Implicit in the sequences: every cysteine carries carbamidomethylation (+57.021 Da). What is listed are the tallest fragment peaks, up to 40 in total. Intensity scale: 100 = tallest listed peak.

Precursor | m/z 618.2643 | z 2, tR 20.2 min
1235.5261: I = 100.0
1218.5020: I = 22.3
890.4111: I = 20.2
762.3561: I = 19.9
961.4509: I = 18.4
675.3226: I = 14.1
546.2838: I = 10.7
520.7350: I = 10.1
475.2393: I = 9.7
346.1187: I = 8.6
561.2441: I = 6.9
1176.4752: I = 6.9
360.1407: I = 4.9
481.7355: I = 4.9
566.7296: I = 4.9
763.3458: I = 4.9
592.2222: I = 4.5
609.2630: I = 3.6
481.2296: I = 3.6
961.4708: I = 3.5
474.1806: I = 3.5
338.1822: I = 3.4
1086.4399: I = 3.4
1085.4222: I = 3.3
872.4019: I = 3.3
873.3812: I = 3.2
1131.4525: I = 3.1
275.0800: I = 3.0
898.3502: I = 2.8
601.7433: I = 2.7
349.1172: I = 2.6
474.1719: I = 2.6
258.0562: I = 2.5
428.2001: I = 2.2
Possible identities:
* NCAQSEAHYR	0.99
Calculated mass: 1234.5149 Da
Precursor mass error: -0.7 ppm
Bond coverage: 8 of 9
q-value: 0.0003
Measured neutral mass: 1234.514 Da
What each peak is:
  258.0562 b2-NH3
  275.0800 b2
  338.1822 y2
  346.1187 b3
  474.1806 b4
  475.2393 y3
  481.2296 y8++
  546.2838 y4
  561.2441 y9++
  609.2630 prec-H2O++
  675.3226 y5
  762.3561 y6
  872.4019 y7-H2O
  873.3812 y7-NH3
  890.4111 y7
  898.3502 b8
  961.4509 y8
  1235.5261 prec

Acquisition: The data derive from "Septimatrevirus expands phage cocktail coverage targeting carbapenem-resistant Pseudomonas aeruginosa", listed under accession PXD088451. Enzymatic digestion was performed using trypsin. The mass spectrometer used for acquisition was timsTOF HT.